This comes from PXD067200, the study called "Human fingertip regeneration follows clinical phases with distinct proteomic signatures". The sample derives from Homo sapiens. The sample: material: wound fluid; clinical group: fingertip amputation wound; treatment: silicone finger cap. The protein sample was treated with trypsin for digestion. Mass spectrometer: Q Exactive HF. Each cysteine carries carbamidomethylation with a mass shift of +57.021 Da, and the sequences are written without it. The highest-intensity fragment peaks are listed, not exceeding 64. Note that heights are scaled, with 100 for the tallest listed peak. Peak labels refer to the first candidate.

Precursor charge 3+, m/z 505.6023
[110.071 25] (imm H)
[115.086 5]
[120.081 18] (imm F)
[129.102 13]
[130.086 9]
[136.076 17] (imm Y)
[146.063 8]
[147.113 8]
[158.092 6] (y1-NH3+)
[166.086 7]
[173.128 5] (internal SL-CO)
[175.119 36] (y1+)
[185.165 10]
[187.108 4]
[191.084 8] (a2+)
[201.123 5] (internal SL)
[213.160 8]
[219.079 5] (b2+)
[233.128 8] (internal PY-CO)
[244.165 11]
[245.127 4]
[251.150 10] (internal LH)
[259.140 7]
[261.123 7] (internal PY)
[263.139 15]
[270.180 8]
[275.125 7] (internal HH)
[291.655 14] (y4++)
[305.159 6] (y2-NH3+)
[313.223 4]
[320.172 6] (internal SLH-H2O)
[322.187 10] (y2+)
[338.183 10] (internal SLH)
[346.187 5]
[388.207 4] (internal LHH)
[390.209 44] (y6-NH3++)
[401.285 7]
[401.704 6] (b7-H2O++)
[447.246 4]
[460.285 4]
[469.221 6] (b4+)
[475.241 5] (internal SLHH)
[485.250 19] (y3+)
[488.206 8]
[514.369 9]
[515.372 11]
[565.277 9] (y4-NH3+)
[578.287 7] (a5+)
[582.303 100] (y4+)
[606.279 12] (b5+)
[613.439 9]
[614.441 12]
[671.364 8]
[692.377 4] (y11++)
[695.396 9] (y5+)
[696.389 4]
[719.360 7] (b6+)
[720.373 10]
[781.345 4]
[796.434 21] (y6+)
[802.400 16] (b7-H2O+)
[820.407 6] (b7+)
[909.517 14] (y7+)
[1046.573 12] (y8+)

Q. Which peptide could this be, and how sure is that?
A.
#1 MSLHHLTIPYFR (0.99)